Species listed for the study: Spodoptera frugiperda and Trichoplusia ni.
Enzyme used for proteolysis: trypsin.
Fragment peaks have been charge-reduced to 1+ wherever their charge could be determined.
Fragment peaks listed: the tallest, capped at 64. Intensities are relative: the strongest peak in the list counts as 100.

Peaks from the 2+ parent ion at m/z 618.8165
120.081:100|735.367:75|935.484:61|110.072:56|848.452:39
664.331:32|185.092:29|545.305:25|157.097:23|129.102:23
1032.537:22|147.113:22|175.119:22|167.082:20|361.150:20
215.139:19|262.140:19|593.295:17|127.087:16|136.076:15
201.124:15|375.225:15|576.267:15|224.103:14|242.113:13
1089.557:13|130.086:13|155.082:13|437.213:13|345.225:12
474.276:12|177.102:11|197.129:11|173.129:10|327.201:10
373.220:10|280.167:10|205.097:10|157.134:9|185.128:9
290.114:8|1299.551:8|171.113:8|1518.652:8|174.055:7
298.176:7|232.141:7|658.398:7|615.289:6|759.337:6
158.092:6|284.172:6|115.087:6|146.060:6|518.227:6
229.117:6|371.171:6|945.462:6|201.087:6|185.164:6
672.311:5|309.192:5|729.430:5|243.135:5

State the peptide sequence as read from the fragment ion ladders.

The precursor m/z of 618.8165 at charge 2+ translates to a neutral mass of 1235.618 Da.

For the y series, read from the C-terminus and start from water plus a proton (19.018):
y1 147.113: +128.095 = K
y2 262.140: +115.027 = D
y3 375.225: +113.085 = L/I
y? 593.295: +218.070 = tentatively A + M(+15.99), or M + S, order unknown
y? 664.331: +71.036 = A
y? 735.367: +71.036 = A
y? 848.452: +113.085 = L/I
y? 935.484: +87.032 = S
y? 1032.537: +97.053 = P
y? 1089.557: +57.020 = G
MH+ - last y ion: 147.07 = F

So far the sequence reads FGPSLAA[gap 218.070]LDK, with masses in place of the unread parts. L = Leu or Ile.

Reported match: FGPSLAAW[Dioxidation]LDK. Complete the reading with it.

The gap of 218.070 is W[Dioxidation], calculated 218.069.
Its calculated mass is 1235.619 Da, and the precursor gives 1235.618.

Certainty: strong, 90%
Identified fragments: [(120.08, "immonium F"), (127.09, "GP-CO internal"), (129.10, "y1-H2O"), (130.09, "y1-NH3"), (147.11, "y1"), (155.08, "GP internal"), (157.10, "PS-CO internal"), (157.13, "LA-CO internal"), (167.08, "PS-H2O internal"), (173.13, "SL-CO internal"), (177.10, "a2"), (185.09, "PS internal"), (185.13, "LA internal"), (201.12, "SL internal"), (205.10, "b2"), (224.10, "GPS-H2O internal"), (229.12, "LD internal"), (242.11, "GPS internal"), (262.14, "y2"), (280.17, "PSL-H2O internal"), (290.11, "AW[Dioxidation] internal"), (298.18, "PSL internal"), (361.15, "AAW[Dioxidation] internal"), (371.17, "b4-H2O"), (375.23, "y3"), (518.23, "AW[Dioxidation]LD internal"), (576.27, "y4-NH3"), (593.30, "y4"), (664.33, "y5"), (735.37, "y6"), (848.45, "y7"), (935.48, "y8"), (1032.54, "y9"), (1089.56, "y10")]